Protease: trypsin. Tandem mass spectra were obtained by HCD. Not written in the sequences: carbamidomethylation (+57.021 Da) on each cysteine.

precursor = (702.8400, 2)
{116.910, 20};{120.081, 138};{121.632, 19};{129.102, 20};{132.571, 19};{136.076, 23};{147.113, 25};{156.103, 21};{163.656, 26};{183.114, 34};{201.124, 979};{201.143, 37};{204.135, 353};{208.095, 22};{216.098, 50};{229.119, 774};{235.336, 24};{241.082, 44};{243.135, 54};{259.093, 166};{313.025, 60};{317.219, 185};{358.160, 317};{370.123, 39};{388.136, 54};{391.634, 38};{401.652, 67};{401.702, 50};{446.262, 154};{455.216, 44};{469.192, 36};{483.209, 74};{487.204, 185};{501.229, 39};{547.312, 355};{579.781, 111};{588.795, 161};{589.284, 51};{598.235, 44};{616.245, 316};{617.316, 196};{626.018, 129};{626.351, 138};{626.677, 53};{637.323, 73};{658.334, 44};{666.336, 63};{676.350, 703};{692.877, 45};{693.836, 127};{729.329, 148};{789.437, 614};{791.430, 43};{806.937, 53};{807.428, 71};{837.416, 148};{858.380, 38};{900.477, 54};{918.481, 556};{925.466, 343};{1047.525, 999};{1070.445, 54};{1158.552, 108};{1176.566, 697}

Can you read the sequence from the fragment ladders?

In neutral form, the 2+ precursor at m/z 702.8400 has a mass of 1403.665 Da.

y ions read from the C-terminal end; the starting point is water plus a proton (19.018):
y1 147.113: +128.095 = K
y2 204.135: +57.022 = G
y3 317.219: +113.084 = L/I
y4 446.262: +129.043 = E
y5 547.312: +101.050 = T
y6 676.350: +129.038 = E
y7 789.437: +113.087 = L/I
y8 918.481: +129.044 = a mass that would fit E
y9 1047.525: +129.044 = E
y10 1176.566: +129.041 = E
From the final y ion to the whole peptide (MH+): 228.11 = a gap that may be D + L/I, or E + V, or M + P (this step gives no order)

The b series goes from the N-terminus, and its starting value is a proton (1.007):
b2 229.119: +228.112 = a gap that may be D + L/I, or E + V, or M + P (this step gives no order)
b3 358.160: +129.041 = E
b4 487.204: +129.044 = E
b5 616.245: +129.041 = a mass that would fit E
b6 729.329: +113.084 = L/I
b7 858.380: +129.051 = E

These singly charged ions give only part of the sequence: [gap 228.112]EE[gap 129.041]LETELGK. Any L could be I.

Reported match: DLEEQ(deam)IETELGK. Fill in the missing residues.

DL weighs 228.111, for the gap of 228.112.
Q(deam) weighs 129.043, for the gap of 129.041.
Whole peptide: calculated 1403.667 Da, measured 1403.665.

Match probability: 0.99
Ions assigned:
- y1-H2O+, 129.102
- y1+, 147.113
- a2+, 201.124
- y2+, 204.135
- b2+, 229.119
- internal EE-H2O, 241.082
- internal LE, 243.135
- internal EE, 259.093
- y3+, 317.219
- b3+, 358.160
- internal EEQ(deam)-H2O, 370.123
- internal EEQ(deam), 388.136
- y4+, 446.262
- b4-H2O+, 469.192
- b4+, 487.204
- y5+, 547.312
- y10-H2O++, 579.781
- y10++, 588.795
- b5-H2O+, 598.235
- b5+, 616.245
- y6-H2O+, 658.334
- y6+, 676.350
- p-H2O++, 693.836
- b6+, 729.329
- y7+, 789.437
- b7+, 858.380
- y8-H2O+, 900.477
- y8+, 918.481
- y9+, 1047.525
- b9-H2O+, 1070.445
- y10-H2O+, 1158.552
- y10+, 1176.566